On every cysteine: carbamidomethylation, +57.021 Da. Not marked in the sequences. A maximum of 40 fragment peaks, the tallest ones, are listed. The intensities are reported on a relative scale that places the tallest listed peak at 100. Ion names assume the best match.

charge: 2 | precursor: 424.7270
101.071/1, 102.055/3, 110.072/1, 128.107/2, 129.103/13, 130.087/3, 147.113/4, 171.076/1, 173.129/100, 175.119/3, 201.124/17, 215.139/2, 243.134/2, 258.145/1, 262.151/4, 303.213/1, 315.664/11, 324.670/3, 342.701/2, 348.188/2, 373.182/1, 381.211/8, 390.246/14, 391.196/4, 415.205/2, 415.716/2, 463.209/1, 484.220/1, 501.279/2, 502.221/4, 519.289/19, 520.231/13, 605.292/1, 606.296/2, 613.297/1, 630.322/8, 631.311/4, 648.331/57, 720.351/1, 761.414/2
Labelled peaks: 173.129 [a2]; 648.331 [y5]; 519.289 [y4]; 201.124 [b2]; 390.246 [y3]; 129.103 [y1-H2O]; 315.664 [y5-H2O++]; 381.211 [y6++]; 630.322 [y5-H2O]; 147.113 [y1]; 631.311 [y5-NH3]; 102.055 [immonium E]; 324.670 [y5++]; 130.087 [y1-NH3]; 215.139 [LE-CO internal]; 243.134 [LE internal]; 501.279 [y4-H2O]; 761.414 [y6]; 373.182 [ESR internal]; 303.213 [y2]
Best hit: SLEESRK
Probability correct: 99%
Next best: -
PTMs: none; Elemental formula: C34H61N11O14; Calculated monoisotopic mass: 847.4399 Da; Precursor error: -0.6 ppm; Bond coverage: 6 of 6; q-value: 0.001; From protein: Glutathione S-transferase A2 (GSTA2, P09210); Protein positions: 212-218; Taxon: Homo sapiens; Order taken from the database: none

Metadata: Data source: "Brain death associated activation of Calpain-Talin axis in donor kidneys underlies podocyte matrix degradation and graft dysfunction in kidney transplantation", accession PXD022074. Source species: Homo sapiens. The enzyme used for digestion was trypsin. Recorded on Q Exactive HF.